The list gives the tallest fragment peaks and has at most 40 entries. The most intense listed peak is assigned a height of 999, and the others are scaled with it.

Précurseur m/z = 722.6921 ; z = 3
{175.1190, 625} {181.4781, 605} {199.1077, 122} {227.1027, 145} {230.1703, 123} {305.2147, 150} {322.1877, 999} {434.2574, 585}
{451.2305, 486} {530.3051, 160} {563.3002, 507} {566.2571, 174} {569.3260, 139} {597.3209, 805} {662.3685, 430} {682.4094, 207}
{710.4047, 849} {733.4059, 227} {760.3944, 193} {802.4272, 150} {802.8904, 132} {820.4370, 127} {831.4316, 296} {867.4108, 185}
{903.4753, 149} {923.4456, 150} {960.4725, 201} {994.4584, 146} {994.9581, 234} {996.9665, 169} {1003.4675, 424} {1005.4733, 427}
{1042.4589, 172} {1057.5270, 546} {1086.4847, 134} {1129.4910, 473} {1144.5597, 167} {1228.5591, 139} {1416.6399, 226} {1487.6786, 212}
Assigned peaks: 175.1190 y1, 322.1877 y2, 451.2305 y3, 566.2571 y4, 434.2574 b1, 563.3002 b2, 662.3685 b3, 733.4059 b4, 820.4370 b5, 867.4108 y6-H2O, 1042.4589 y8-NH3, 1129.4910 y9-NH3, 1228.5591 y10-NH3, 1416.6399 y12-NH3, 1487.6786 y13-NH3, 802.4272 b5-H2O, 903.4753 b6-H2O, 305.2147 tag ion
Interpretation: [+304.2071]-EEVASTVSSSYRN[+0.9840]EFR (confident, 98%)
Modifications: a TMTpro tag on the N-terminus and deamidation on N13 | Molecular formula: C86[13C]7H145N23[15N]2O34 | Calculated monoisotopic mass: 2165.0561 Da | Intensity explained: 49% | Cleavages seen: 9 of 15 | Source protein: Microtubule-associated protein 6 (Map6, Q7TSJ2) | Position in protein: 420-435 | Protein's organism: Mus musculus | Measured neutral mass: 2165.054 Da

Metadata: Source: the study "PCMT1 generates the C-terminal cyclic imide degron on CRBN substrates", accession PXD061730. The study's record names Homo sapiens and Mus musculus. The sample: run type: fraction series; material: hippocampus; tmt channels: wild type and Crbn knockout mice (4 each); fraction: 14. Digestion of the proteins employed trypsin. How were the spectra acquired? On Orbitrap Eclipse, using HCD.